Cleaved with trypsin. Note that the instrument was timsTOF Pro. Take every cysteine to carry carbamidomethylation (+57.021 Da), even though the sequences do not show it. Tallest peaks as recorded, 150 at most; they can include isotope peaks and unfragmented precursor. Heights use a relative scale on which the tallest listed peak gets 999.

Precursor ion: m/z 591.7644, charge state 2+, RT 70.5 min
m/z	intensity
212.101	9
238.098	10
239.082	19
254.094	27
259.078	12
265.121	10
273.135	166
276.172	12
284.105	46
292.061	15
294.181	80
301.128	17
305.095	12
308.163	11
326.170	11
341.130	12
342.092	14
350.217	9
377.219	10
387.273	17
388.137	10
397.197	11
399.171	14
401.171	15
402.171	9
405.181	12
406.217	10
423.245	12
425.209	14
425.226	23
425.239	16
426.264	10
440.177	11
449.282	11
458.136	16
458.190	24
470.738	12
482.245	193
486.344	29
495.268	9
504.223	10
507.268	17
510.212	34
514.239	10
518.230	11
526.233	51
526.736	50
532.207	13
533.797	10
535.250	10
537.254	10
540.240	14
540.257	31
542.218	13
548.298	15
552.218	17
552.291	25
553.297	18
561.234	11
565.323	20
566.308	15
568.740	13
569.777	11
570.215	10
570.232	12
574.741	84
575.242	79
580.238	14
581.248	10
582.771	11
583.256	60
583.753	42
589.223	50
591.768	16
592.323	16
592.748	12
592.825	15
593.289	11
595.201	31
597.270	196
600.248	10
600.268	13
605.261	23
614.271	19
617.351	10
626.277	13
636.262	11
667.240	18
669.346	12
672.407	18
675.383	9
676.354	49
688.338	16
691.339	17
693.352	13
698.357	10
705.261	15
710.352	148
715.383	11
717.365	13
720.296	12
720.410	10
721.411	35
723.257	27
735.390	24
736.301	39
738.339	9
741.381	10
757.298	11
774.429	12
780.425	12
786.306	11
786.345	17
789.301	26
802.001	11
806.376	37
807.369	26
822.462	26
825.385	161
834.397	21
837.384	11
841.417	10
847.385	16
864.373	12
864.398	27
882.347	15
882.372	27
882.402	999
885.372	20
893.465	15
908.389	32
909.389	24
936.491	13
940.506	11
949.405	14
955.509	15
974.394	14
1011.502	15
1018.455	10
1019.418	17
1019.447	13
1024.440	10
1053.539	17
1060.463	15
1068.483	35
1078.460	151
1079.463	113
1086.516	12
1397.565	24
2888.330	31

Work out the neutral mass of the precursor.
1181.514 Da; that is (m/z − 1.00728) times 2.

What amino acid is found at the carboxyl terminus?
Lysine (K)

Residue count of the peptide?
10 amino acid residues.

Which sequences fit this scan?
NWGDLDGMFK (0.99)

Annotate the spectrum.
294.181	y2 +FK
425.226	y3 +M
482.245	y4 +G
597.270	y5 +D
710.352	y6 +L
825.385	y7 +D
882.402	y8 +G
1068.483	y9 +W
301.128	b2 +NW
276.172	y2-H2O
580.238	y5-NH3
807.369	y7-H2O
864.398	y8-H2O
526.233	y9-NH3++
284.105	b2-NH3
341.130	b3-NH3
273.135	a2
582.771	p-H2O++
583.256	p-NH3++
591.768	p++
526.736	y9-NH3++ isotope
583.753	p-NH3++ isotope